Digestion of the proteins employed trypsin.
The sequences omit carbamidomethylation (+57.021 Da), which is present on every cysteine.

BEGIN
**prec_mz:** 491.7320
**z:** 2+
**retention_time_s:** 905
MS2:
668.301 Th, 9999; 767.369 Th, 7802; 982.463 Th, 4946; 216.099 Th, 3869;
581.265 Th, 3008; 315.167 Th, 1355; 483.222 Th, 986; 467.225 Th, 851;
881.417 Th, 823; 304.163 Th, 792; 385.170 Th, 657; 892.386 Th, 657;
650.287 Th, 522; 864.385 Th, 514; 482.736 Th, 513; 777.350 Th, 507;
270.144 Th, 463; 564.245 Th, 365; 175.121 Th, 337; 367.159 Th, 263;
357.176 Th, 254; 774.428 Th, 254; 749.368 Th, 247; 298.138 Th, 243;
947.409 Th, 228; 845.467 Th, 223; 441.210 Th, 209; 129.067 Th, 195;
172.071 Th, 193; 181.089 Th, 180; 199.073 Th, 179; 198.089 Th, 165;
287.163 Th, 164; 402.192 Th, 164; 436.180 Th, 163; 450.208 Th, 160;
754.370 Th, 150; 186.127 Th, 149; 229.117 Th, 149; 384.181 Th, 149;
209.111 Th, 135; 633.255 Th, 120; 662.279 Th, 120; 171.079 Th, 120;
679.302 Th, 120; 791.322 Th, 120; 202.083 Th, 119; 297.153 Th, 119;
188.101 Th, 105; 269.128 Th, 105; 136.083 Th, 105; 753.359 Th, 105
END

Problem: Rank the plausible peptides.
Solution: TNVSNYER [0.99]

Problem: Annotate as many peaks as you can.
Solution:
- y(1), 175.12
- a(2), 188.10
- b(2)-H2O, 198.09
- b(2)-NH3, 199.07
- internal-SN, 202.08
- b(2), 216.10
- b(3)-H2O, 297.15
- b(3)-NH3, 298.14
- y(2), 304.16
- b(3), 315.17
- y(6)++, 384.18
- b(4)-NH3, 385.17
- b(4), 402.19
- y(7)++, 441.21
- y(3), 467.23
- p-H2O++, 482.74
- p-NH3++, 483.22
- y(4)-NH3, 564.25
- y(4), 581.27
- y(5)-H2O, 650.29
- b(6)-NH3, 662.28
- y(5), 668.30
- b(6), 679.30
- y(6)-H2O, 749.37
- y(6), 767.37
- b(7)-NH3, 791.32
- y(7)-NH3, 864.39
- y(7), 881.42
- p, 982.46

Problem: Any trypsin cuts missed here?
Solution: There are none.

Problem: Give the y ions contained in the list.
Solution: y1, y2, y3, y4, y5, y6 and y7.